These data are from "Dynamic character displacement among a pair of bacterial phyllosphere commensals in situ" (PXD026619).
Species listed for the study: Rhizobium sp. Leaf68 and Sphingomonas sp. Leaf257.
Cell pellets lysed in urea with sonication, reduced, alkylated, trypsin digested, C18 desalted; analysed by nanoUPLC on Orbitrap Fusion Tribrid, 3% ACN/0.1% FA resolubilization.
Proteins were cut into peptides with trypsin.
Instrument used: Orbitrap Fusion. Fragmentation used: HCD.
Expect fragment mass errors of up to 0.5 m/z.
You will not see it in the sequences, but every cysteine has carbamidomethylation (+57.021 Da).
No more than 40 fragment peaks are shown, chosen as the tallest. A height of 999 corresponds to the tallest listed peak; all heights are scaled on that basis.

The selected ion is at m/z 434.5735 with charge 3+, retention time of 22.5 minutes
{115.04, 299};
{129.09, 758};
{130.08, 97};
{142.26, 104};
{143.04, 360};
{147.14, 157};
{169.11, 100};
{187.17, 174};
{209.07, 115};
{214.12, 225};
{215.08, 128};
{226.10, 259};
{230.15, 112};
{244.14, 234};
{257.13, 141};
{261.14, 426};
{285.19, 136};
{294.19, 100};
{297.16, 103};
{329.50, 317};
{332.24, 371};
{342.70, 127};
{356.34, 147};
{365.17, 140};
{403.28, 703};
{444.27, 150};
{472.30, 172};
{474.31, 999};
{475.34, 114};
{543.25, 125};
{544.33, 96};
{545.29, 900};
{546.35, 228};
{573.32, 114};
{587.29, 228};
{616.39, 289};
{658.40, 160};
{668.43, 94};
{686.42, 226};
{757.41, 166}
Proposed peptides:
* ITKEDVAAAAANK [high, 99%]
Modified residues: none | Formula: C55H96N16O20 | Precursor mass error: -0.0 ppm | Intensity explained: 66% | Cleavages seen: 9 of 12 | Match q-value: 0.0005 | Order taken from the database: I1-E4
Assigned peaks: 147.14 y1 | 261.14 y2 | 332.24 y3 | 403.28 y4 | 474.31 y5 | 545.29 y6 | 616.39 y7 | 472.30 b4 | 587.29 b5 | 294.19 b5^2 | 686.42 b6 | 757.41 b7 | 129.09 y1-H2O | 244.14 y2-NH3 | 668.43 b6-H2O | 187.17 a2 | 444.27 a4 | 475.34 y5 13C | 546.35 y6 13C